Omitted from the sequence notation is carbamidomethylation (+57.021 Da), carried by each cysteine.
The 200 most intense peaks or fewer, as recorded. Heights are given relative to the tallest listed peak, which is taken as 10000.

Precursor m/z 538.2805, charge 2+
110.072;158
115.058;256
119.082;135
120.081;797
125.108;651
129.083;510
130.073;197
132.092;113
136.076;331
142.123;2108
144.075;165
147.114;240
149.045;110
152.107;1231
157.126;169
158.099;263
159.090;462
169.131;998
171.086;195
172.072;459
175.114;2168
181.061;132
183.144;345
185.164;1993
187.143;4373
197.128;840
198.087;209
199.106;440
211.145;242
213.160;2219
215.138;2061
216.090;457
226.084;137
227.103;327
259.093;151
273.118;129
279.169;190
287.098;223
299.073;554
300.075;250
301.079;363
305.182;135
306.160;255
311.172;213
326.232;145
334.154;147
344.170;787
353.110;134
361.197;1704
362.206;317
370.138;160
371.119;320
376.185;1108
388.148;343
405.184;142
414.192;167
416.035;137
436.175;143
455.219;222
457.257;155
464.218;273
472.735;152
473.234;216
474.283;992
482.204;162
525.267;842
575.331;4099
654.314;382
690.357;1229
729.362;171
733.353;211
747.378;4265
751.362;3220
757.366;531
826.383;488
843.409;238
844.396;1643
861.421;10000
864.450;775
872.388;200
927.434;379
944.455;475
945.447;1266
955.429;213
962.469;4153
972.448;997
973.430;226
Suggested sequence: LTNGDTLWR (confidence 99%)
PTMs: none; Calculated monoisotopic mass: 1074.5458 Da; Matched intensity: 56%; Cleavages seen: 7 of 8; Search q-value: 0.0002; Protein match: Polymeric immunoglobulin receptor (PIGR, P01833); Location: 442-450; Protein's organism: Homo sapiens; Precursor neutral mass: 1074.546 Da
Explained peaks: 361.197 y2, 474.283 y3, 575.331 y4, 690.357 y5, 747.378 y6, 861.421 y7, 962.469 y8, 215.138 b2, 344.170 y2-NH3, 457.257 y3-NH3, 729.362 y6-H2O, 843.409 y7-H2O, 844.396 y7-NH3, 944.455 y8-H2O, 945.447 y8-NH3, 472.735 y8-H2O++, 197.128 b2-H2O, 311.172 b3-H2O, 187.143 a2, 172.072 internal-NG, 273.118 internal-TNG, 287.098 internal-NGD, 388.148 internal-TNGD, 159.090 imm(W)

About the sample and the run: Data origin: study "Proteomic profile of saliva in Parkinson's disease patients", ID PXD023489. The sample originates from Homo sapiens. Sample details: material: saliva. Proteolysis: trypsin. The instrument in this experiment was Q Exactive.